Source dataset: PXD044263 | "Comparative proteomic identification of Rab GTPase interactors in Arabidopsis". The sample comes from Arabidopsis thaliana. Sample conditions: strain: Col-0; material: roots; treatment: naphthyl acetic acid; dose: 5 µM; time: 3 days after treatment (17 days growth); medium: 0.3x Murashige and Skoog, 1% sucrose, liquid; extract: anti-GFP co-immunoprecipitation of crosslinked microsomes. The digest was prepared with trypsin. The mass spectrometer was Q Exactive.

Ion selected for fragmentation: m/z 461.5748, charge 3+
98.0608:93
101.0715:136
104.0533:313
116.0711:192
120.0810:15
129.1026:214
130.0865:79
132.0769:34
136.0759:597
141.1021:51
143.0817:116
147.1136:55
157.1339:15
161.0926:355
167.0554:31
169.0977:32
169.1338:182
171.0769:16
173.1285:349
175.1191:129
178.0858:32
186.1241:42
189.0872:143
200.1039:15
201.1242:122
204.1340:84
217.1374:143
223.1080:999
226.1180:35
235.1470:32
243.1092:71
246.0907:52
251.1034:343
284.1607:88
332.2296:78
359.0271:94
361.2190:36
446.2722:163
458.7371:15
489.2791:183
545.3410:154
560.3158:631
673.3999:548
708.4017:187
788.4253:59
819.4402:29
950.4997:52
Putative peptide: TSLMNQYVNK(+57.02)K (prob. 0.75); else something else (prob. 0.25)
Measured neutral mass: 1381.703 Da
Annotation: {"147.1136": "y1", "332.2296": "y2", "446.2722": "y3", "545.3410": "y4", "708.4017": "y5", "950.4997": "y7", "189.0872": "b2", "129.1026": "y1-18", "130.0865": "y1-17", "819.4402": "y6-17", "171.0769": "b2-18", "284.1607": "b3-18", "161.0926": "a2", "101.0715": "immonium Q", "104.0533": "immonium M", "136.0759": "immonium Y"}